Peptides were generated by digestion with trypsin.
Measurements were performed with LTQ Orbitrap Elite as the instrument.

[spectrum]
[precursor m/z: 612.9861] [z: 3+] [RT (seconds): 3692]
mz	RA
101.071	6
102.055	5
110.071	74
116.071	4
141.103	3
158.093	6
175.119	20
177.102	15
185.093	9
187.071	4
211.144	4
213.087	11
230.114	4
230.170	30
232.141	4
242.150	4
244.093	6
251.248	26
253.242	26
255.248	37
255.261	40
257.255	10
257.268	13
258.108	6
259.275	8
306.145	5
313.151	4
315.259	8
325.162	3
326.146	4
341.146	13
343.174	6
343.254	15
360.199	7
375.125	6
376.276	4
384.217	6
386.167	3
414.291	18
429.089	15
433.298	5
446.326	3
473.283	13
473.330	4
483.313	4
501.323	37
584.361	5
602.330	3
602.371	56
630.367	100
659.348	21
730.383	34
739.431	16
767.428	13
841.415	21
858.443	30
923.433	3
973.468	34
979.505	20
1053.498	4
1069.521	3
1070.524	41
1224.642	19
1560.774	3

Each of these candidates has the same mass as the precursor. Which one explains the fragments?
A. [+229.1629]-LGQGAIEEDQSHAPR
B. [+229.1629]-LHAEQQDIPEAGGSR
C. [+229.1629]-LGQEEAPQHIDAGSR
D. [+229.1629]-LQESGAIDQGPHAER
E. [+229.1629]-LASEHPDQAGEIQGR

Best fit: E

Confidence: 0.99
Fragment annotation: Q immonium at 101.071, E immonium at 102.055, H immonium at 110.071, y1-NH3 at 158.093, y1 at 175.119, internal PD-CO at 185.093, internal GE at 187.071, internal PD at 213.087, cleaved tag at 230.170, y2 at 232.141, internal IQ at 242.150, internal DQ at 244.093, internal AGE at 258.108, a1 at 315.259, internal PDQ at 341.146, y3-NH3 at 343.174, b1 at 343.254, y3 at 360.199, b5 2+ at 384.217, internal QAGE at 386.167, b2 at 414.291, y4 at 473.283, a3 at 473.330, b3-H2O at 483.313, b3 at 501.323, y5 at 602.330, a4 at 602.371, b4 at 630.367, y6 at 659.348, y7 at 730.383, a5 at 739.431, b5 at 767.428, y8-NH3 at 841.415, y8 at 858.443, y9 at 973.468, b7 at 979.505, y10-NH3 at 1053.498, y10 at 1070.524